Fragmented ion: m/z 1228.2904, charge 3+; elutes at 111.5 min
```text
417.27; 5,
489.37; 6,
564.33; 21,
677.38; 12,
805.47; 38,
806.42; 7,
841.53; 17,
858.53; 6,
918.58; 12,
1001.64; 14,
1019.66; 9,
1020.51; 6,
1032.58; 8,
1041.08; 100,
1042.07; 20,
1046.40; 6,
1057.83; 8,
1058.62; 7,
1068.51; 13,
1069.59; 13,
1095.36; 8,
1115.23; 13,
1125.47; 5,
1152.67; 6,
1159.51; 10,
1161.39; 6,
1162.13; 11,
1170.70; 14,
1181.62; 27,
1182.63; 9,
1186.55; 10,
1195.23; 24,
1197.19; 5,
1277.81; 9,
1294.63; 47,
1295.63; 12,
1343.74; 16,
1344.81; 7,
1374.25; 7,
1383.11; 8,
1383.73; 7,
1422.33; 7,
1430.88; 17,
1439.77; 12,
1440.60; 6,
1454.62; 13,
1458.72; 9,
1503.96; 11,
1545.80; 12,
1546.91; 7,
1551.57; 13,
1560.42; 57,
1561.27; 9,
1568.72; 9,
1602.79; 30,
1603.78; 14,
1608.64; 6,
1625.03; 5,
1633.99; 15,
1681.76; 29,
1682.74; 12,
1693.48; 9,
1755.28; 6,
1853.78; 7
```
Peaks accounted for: y3 417.27, b2 489.37, y4 564.33, y5 677.38, y6 805.47, y6 13C 806.42, b12²⁺ 841.53, y15²⁺ 858.53, y7 918.58, y18²⁺ 1001.64, y8 1019.66, y8 13C 1020.51, b16²⁺ 1041.08, b7 1068.51, b17²⁺ 1069.59, y20²⁺ 1115.23, b19²⁺ 1170.70, b8 1181.62, b8 13C 1182.63, y21-NH3²⁺ or y21-H2O²⁺ 1186.55, y21²⁺ 1195.23, b9 1294.63, b9 13C 1295.63, y11 1343.74, y11 13C 1344.81, b23-H2O²⁺ 1374.25, b23²⁺ 1383.11, b24-H2O²⁺ 1430.88, b24²⁺ 1439.77, b10 1454.62, y12 1458.72, b25²⁺ 1503.96, y13 1545.80, y13 13C 1546.91, b26²⁺ 1560.42, b11 1568.72, y14 1602.79, y14 13C 1603.78, b27-H2O²⁺ 1625.03, b27²⁺ 1633.99, b12 1681.76, b12 13C 1682.74, b14 1853.78
Best match: (+304.21)-AISC(+57.02)M(+15.99)GQIIC(+57.02)NLGDNLGSDLPNTLQIFLER (confidence 99%)
PTMs: a TMTpro tag on the N-terminus, carbamidomethylation on C4, oxidation on M5 and carbamidomethylation on C10
Elemental formula: C151[13C]7H261N41[15N]2O51S3
Monoisotopic mass: 3681.8489 Da
Error: +0.1 ppm
Intensity explained: 81%
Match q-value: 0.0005
From protein: Cullin-associated NEDD8-dissociated protein 1 (CAND1, Q86VP6)
Observed mass: 3681.849 Da
Order not shown by the fragments: A1-I2, S3-Q7, G13-D14, L20-N22, L28-R30

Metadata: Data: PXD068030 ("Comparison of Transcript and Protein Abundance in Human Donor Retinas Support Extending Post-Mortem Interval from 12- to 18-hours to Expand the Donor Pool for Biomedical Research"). The sample was prepared from Homo sapiens. Retina punches were lysed in SDS/TEAB by bead beating and sonication, then S-Trap trypsin digested and TMTpro 16-plex labelled. The mixture was split into 20 online high-pH fractions, then run on low-pH 140-min RP LC on an Orbitrap Eclipse with SPS-MS3. Conditions of this sample: material: retina (macular punch inferior to fovea); mixed in multiplex: post-mortem interval 12 h and 18 h, 7 donors; fraction: high pH fraction 30% acetonitrile. Proteins were cut into peptides with trypsin. For these measurements the instrument was Orbitrap Eclipse and fragmentation was done by CID. Fragment tolerance: 0.5 m/z.